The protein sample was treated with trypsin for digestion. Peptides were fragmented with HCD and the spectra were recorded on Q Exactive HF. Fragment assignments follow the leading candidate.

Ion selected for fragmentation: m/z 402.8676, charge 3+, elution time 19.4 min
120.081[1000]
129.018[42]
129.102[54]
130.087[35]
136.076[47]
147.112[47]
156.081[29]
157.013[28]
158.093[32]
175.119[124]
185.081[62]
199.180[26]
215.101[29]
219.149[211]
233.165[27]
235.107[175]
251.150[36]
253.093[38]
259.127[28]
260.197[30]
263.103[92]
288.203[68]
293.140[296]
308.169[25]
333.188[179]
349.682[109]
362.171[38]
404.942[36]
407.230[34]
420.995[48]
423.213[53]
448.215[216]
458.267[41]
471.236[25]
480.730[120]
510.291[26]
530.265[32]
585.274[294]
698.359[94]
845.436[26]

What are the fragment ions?
120.081 is Imm-F | 158.093 is y1-NH3 | 175.119 is y1 | 215.101 is int VD | 219.149 is a2 | 235.107 is int DF-CO | 251.150 is int LH | 253.093 is int HD | 263.103 is int DF | 293.140 is y5++ | 333.188 is y3 | 349.682 is y6++ | 362.171 is b3 | 423.213 is y7++ | 448.215 is y4 | 480.730 is y8++ | 530.265 is y9++ | 585.274 is y5 | 698.359 is y6

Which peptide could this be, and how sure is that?
1. FVDFLHDTGR - firm

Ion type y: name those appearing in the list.
y1, y3, y4, y5, y6, y7, y8 and y9.

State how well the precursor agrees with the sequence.
Calc. m/z 402.8683, error -1.6 ppm.